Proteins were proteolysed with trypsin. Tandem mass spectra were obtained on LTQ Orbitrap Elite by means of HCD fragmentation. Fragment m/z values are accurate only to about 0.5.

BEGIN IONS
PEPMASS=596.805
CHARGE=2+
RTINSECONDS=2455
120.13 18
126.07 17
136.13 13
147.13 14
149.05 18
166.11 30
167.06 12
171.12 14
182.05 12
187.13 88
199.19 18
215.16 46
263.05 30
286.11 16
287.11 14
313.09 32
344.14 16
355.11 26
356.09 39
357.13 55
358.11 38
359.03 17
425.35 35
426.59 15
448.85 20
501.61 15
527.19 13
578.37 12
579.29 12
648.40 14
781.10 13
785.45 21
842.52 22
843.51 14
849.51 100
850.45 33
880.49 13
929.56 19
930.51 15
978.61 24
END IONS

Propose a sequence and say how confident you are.
DVEPIRVAFM[+15.9949], confident

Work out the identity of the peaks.
- y1+ +M[+15.9949], 166.11
- y2+ +F, 313.09
- y7+, 849.51
- y7++, 425.35
- y8+ +E, 978.61
- b2+ +DV, 215.16
- b3+ +E, 344.14
- b6++ +PIR, 356.09
- b8+ +VA, 880.49
- y1-NH3+, 149.05
- a2+, 187.13
- imm(F), 120.13
- y7+ iso1, 850.45

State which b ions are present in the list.
b2, b3, b6 and b8.